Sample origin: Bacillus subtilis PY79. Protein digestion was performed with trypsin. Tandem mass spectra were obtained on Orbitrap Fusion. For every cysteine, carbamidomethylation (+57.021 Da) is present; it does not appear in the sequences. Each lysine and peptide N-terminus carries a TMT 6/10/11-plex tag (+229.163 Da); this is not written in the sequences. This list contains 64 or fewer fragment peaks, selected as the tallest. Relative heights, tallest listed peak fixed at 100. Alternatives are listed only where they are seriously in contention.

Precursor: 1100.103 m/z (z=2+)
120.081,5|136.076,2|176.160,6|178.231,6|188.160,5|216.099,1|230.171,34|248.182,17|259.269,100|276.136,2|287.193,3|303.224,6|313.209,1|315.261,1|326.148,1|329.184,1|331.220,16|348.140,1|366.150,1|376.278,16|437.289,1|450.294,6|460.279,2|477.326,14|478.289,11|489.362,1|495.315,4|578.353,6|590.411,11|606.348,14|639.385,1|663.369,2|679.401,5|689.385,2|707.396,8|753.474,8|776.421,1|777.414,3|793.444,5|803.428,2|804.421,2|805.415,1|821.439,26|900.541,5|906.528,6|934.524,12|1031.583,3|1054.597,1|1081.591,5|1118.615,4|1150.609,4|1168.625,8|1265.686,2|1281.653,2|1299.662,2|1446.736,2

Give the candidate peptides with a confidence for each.
TFQTNIFSMFYLTK
Estimated probability: 0.99

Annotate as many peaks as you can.
whole tag 230.171, b5 821.439, y1 376.278, b1 331.220, b3 606.348, y2 477.326, b6 934.524, b2 478.289, y3 590.411, b4 707.396, b8 1168.625, y4 753.474, a1 303.224, a3 578.353, a2 450.294, a6 906.528, b7 1081.591, y5 900.541, imm(F) 120.081, a5 793.444, a4 679.401, y7 1118.615, b8-H2O 1150.609, y6 1031.583, y8 1265.686, b4-H2O 689.385, b5-H2O 803.428, b2-H2O 460.279, b10 1446.736, int. FQ 276.136, b9 1299.662, imm(Y) 136.076, b9-H2O 1281.653, int. FSM 366.150, int. TN 216.099, int. FSM-H2O 348.140, int. TNI 329.184

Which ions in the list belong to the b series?
b1, b2, b3, b4, b5, b6, b7, b8, b9 and b10.